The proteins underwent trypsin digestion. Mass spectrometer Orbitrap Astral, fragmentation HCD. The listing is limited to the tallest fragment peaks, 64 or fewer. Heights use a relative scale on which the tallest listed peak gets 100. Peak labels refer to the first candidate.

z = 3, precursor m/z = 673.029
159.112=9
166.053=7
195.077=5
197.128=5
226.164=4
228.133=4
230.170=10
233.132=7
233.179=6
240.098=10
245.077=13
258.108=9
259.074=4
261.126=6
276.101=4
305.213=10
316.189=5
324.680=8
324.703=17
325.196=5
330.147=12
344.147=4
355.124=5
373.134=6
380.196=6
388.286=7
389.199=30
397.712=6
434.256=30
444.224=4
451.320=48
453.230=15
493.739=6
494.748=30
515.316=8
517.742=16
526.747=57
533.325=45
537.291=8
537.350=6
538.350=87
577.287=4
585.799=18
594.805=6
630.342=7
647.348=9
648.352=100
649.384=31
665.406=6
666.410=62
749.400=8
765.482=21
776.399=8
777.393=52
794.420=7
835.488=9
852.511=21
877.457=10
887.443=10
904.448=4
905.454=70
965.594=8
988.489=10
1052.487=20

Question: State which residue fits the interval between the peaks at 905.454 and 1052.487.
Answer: Here the gap is 147.033, a match for methionine (M) with oxidation with its residue mass of 147.035.

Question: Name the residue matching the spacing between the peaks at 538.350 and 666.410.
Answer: The interval measures 128.060 and matches glutamine (Q), residue mass 128.059.

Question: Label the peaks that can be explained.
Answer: y1 (451.32) | y1++ (226.16) | y2 (538.35) | y3 (666.41) | y4 (765.48) | y5 (852.51) | y6 (965.59) | b1 (434.26) | b2 (533.33) | b3 (648.35) | b4 (777.39) | b5 (905.45) | b6 (1052.49) | y3-NH3 (649.38) | y3-H2O++ (324.70) | y3-NH3++ (325.20) | y5-NH3 (835.49) | b2-H2O (515.32) | b3-H2O (630.34) | b5-H2O (887.44) | b6-CH4SO (988.49) | a4 (749.40) | a5 (877.46) | int(VQ) (228.13) | int(M(+15.99)L-CO) (233.13) | int(EQ-H2O) (240.10) | int(DE) (245.08) | int(EQ) (258.11) | int(M(+15.99)L) (261.13) | int(QM(+15.99)) (276.10) | int(VDE) (344.15) | int(DEQ-H2O) (355.12) | int(DEQ) (373.13) | whole tag (305.21)

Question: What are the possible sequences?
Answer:
- (+304.21)-EVDEQM(+15.99)LSVQSK(+304.21) (very high)

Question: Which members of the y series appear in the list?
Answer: y1, y2, y3, y4, y5 and y6.

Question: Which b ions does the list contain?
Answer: b1, b2, b3, b4, b5 and b6.